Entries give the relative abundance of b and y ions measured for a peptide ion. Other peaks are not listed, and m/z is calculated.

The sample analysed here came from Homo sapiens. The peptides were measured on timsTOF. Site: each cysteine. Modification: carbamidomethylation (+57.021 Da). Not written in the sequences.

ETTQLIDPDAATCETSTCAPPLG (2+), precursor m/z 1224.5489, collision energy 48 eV
```text
383.229 (I=100) y4;
454.266 (I=59) y5;
614.297 (I=59) y6;
686.372 (I=37) b6;
715.344 (I=29) y7;
801.399 (I=30) b7;
802.376 (I=47) y8;
1013.479 (I=75) b9;
1032.467 (I=27) y10;
1084.516 (I=43) b10;
1155.553 (I=31) b11;
1256.600 (I=46) b12;
1293.545 (I=31) y12;
1364.582 (I=46) y13
```

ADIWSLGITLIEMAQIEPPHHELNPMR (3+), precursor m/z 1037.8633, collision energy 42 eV
```text
300.155 (I=21) b3;
403.212 (I=25) y3;
486.235 (I=39) b4;
573.267 (I=24) b5;
614.306 (I=40) y10++;
686.351 (I=11) b6;
735.370 (I=22) y12++;
743.372 (I=12) b7;
759.382 (I=22) y6;
834.917 (I=17) y14++;
856.456 (I=24) b8;
896.441 (I=14) y7;
900.438 (I=36) y15++;
957.504 (I=8) b9;
964.959 (I=9) y16++;
1021.501 (I=100) y17++;
1078.043 (I=14) y18++;
1128.567 (I=29) y19++;
1130.552 (I=30) y9;
1177.104 (I=7) b21++;
1185.109 (I=15) y20++;
1213.620 (I=20) y21++;
1227.605 (I=17) y10;
1270.162 (I=17) y22++;
1313.678 (I=21) y23++;
1356.648 (I=25) y11;
1406.717 (I=20) y24++;
1514.792 (I=11) b14
```

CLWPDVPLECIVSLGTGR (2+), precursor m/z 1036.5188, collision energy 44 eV
```text
274.122 (I=82) b2;
390.210 (I=56) y4;
460.201 (I=72) b3;
590.326 (I=28) y6;
689.394 (I=54) y7;
771.349 (I=100) b6;
962.509 (I=35) y9;
981.486 (I=50) b8;
1270.559 (I=32) b10;
1301.688 (I=29) y12;
1515.784 (I=33) y14;
1612.836 (I=80) y15
```

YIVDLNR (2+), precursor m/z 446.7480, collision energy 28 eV
```text
277.155 (I=7) b2;
289.162 (I=9) y2;
376.223 (I=10) b3;
402.246 (I=12) y3;
517.273 (I=13) y4;
604.334 (I=5) b5;
616.341 (I=100) y5;
729.425 (I=27) y6
```

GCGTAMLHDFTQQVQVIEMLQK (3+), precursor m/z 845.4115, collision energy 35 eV
```text
218.059 (I=50) b2;
275.081 (I=43) b3;
275.171 (I=44) y2;
376.129 (I=67) b4;
388.255 (I=55) y3;
494.778 (I=100) y8++;
519.296 (I=60) y4;
578.206 (I=24) b6;
608.342 (I=59) y10++;
648.339 (I=20) y5;
660.279 (I=44) b12++;
672.371 (I=61) y11++;
691.290 (I=34) b7;
724.308 (I=59) b13++;
761.423 (I=69) y6;
773.842 (I=46) b14++;
837.872 (I=37) b15++;
860.491 (I=37) y7;
887.406 (I=51) b16++;
922.472 (I=40) y15++;
943.376 (I=25) b9;
943.948 (I=73) b17++;
979.014 (I=42) y16++;
988.550 (I=89) y8;
1008.469 (I=25) b18++;
1044.534 (I=50) y17++;
1073.990 (I=95) b19++;
1087.618 (I=51) y9;
1090.444 (I=68) b10;
1159.088 (I=74) y20++;
1191.492 (I=51) b11;
1215.677 (I=51) y10;
1319.551 (I=20) b12;
1447.609 (I=23) b13;
1546.678 (I=28) b14
```

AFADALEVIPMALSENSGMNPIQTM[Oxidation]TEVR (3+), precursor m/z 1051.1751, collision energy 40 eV
```text
274.187 (I=71) y2;
403.230 (I=44) y3;
405.177 (I=69) b4;
476.214 (I=44) b5;
504.278 (I=72) y4;
545.782 (I=90) y9++;
589.298 (I=42) b6;
602.803 (I=57) y10++;
651.313 (I=54) y5;
696.834 (I=79) y12++;
718.341 (I=84) b7;
752.361 (I=29) y6;
817.409 (I=100) b8;
861.893 (I=77) y15++;
880.419 (I=54) y7;
905.409 (I=86) y16++;
930.493 (I=57) b9;
961.951 (I=69) y17++;
1090.556 (I=60) y9;
1111.516 (I=76) y20++;
1158.586 (I=35) b11;
1168.058 (I=56) y21++;
1204.599 (I=35) y10;
1217.592 (I=64) y22++;
1229.623 (I=44) b12;
1374.174 (I=49) y25++
```